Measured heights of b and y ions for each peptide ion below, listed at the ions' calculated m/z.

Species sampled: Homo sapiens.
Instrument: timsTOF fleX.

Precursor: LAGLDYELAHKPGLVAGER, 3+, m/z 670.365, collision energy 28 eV
x 355.234, abundance 227, annotation b4
x 463.775, abundance 942, annotation y9^2+
x 470.261, abundance 454, annotation b5
x 531.289, abundance 522, annotation y5
x 532.304, abundance 726, annotation y10^2+
x 606.325, abundance 534, annotation b11^2+
x 654.851, abundance 636, annotation b12^2+
x 683.362, abundance 636, annotation b13^2+
x 688.886, abundance 329, annotation y13^2+
x 701.394, abundance 636, annotation y7
x 739.904, abundance 125, annotation b14^2+
x 762.367, abundance 659, annotation b7
x 770.418, abundance 806, annotation y14^2+
x 798.447, abundance 738, annotation y8
x 827.931, abundance 999, annotation y15^2+
x 875.451, abundance 522, annotation b8
x 884.473, abundance 636, annotation y16^2+
x 912.984, abundance 715, annotation y17^2+
x 917.989, abundance 840, annotation b18^2+
x 926.542, abundance 397, annotation y9
x 948.502, abundance 590, annotation y18^2+
x 1063.601, abundance 534, annotation y10

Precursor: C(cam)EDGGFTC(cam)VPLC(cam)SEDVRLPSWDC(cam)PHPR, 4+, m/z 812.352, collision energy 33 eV
x 272.172, abundance 681, annotation y2
x 506.283, abundance 483, annotation y4
x 666.219, abundance 582, annotation b6
x 666.314, abundance 527, annotation y5
x 767.266, abundance 626, annotation b7
x 925.934, abundance 999, annotation y15^2+
x 927.297, abundance 483, annotation b8
x 1026.366, abundance 604, annotation b9
x 1062.491, abundance 99, annotation y17^2+
x 1111.017, abundance 571, annotation y18^2+
x 1160.552, abundance 604, annotation y19^2+
x 1236.502, abundance 483, annotation b11

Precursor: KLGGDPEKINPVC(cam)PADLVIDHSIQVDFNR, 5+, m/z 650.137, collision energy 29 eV
x 436.230, abundance 574, annotation y3
x 526.790, abundance 841, annotation b10^2+
x 551.257, abundance 366, annotation y4
x 624.851, abundance 950, annotation b12^2+
x 650.326, abundance 346, annotation y5
x 672.339, abundance 514, annotation y11^2+
x 697.352, abundance 356, annotation b7
x 704.866, abundance 781, annotation b13^2+
x 778.384, abundance 396, annotation y6
x 778.415, abundance 415, annotation y13^2+
x 788.911, abundance 841, annotation b15^2+
x 835.928, abundance 485, annotation y14^2+
x 846.425, abundance 712, annotation b16^2+
x 871.447, abundance 969, annotation y15^2+
x 891.468, abundance 267, annotation y7
x 902.967, abundance 643, annotation b17^2+
x 919.973, abundance 999, annotation y16^2+
x 938.531, abundance 237, annotation b9
x 978.500, abundance 376, annotation y8
x 999.989, abundance 356, annotation y17^2+
x 1115.559, abundance 603, annotation y9
x 1178.602, abundance 623, annotation b22^2+
x 1230.586, abundance 99, annotation y10

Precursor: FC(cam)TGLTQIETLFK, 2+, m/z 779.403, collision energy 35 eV
x 294.181, abundance 226, annotation y2
x 308.106, abundance 999, annotation b2
x 407.265, abundance 226, annotation y3
x 409.154, abundance 423, annotation b3
x 466.175, abundance 182, annotation b4
x 508.313, abundance 354, annotation y4
x 579.260, abundance 433, annotation b5
x 637.356, abundance 251, annotation y5
x 680.307, abundance 59, annotation b6
x 750.440, abundance 108, annotation y6
x 808.366, abundance 315, annotation b7
x 878.498, abundance 502, annotation y7
x 921.450, abundance 226, annotation b8
x 979.546, abundance 925, annotation y8
x 1050.492, abundance 103, annotation b9
x 1092.630, abundance 64, annotation y9
x 1149.651, abundance 482, annotation y10
x 1151.540, abundance 241, annotation b10
x 1250.699, abundance 241, annotation y11
x 1264.624, abundance 246, annotation b11
x 1410.730, abundance 133, annotation y12
x 1411.693, abundance 157, annotation b12

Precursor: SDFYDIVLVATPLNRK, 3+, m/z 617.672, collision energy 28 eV
x 417.257, abundance 988, annotation y3
x 513.198, abundance 775, annotation b4
x 555.853, abundance 730, annotation y10^2+
x 627.394, abundance 573, annotation y5
x 669.909, abundance 561, annotation y12^2+
x 728.441, abundance 629, annotation y6
x 751.440, abundance 202, annotation y13^2+
x 799.478, abundance 999, annotation y7
x 824.975, abundance 573, annotation y14^2+
x 840.377, abundance 808, annotation b7
x 882.488, abundance 988, annotation y15^2+
x 898.547, abundance 101, annotation y8
x 953.461, abundance 101, annotation b8
x 1011.631, abundance 270, annotation y9
x 1110.699, abundance 101, annotation y10

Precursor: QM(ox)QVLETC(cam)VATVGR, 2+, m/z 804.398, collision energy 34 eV
x 232.140, abundance 525, annotation y2
x 331.209, abundance 353, annotation y3
x 404.160, abundance 646, annotation b3
x 432.257, abundance 565, annotation y4
x 503.228, abundance 999, annotation b4
x 503.294, abundance 222, annotation y5
x 602.362, abundance 303, annotation y6
x 616.312, abundance 525, annotation b5
x 745.355, abundance 404, annotation b6
x 762.393, abundance 474, annotation y7
x 863.440, abundance 333, annotation y8
x 992.483, abundance 838, annotation y9
x 1006.433, abundance 101, annotation b8
x 1105.502, abundance 333, annotation b9
x 1105.567, abundance 313, annotation y10
x 1204.635, abundance 353, annotation y11
x 1277.586, abundance 353, annotation b11
x 1332.694, abundance 444, annotation y12

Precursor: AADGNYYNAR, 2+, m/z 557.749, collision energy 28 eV
x 315.130, abundance 81, annotation b4
x 360.199, abundance 558, annotation y3
x 429.173, abundance 648, annotation b5
x 523.262, abundance 999, annotation y4
x 592.236, abundance 378, annotation b6
x 686.326, abundance 702, annotation y5
x 800.369, abundance 423, annotation y6
x 857.390, abundance 369, annotation y7
x 972.417, abundance 828, annotation y8
x 1043.454, abundance 486, annotation y9

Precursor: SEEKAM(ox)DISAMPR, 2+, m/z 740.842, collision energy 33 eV
x 403.212, abundance 638, annotation y3
x 474.249, abundance 999, annotation y4
x 561.281, abundance 763, annotation y5
x 1007.435, abundance 708, annotation b9
x 1007.465, abundance 652, annotation y9
x 1078.472, abundance 624, annotation b10